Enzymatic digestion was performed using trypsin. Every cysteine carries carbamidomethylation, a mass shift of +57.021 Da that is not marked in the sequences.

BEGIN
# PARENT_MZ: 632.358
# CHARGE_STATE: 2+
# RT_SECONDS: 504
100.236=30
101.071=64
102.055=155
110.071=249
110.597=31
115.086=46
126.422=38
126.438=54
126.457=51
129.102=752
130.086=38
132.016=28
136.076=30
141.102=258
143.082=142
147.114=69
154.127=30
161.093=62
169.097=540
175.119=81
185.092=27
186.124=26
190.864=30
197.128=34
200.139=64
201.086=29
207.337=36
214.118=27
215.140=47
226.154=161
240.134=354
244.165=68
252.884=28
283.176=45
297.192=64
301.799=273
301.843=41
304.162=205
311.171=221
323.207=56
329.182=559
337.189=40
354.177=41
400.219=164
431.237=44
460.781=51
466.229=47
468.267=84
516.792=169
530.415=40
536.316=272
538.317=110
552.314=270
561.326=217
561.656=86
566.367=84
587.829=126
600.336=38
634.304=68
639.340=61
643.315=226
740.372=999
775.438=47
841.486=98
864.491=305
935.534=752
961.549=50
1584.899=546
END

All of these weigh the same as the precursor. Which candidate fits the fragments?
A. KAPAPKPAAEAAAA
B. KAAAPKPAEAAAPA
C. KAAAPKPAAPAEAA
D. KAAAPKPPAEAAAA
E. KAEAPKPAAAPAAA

E

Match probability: 99%
Ions assigned:
102.055  imm(E)
143.082  y2-H2O
161.093  y2
200.139  b2
214.118  y3-H2O
240.134  PAA internal
297.192  APK internal
311.171  b3-H2O
323.207  PKP internal
329.182  b3
400.219  b4
468.267  b10^2+
516.792  b11^2+
536.316  PKPAAA internal
552.314  b12^2+
587.829  b13^2+
639.340  y8
775.438  b8-H2O
864.491  b9
935.534  b10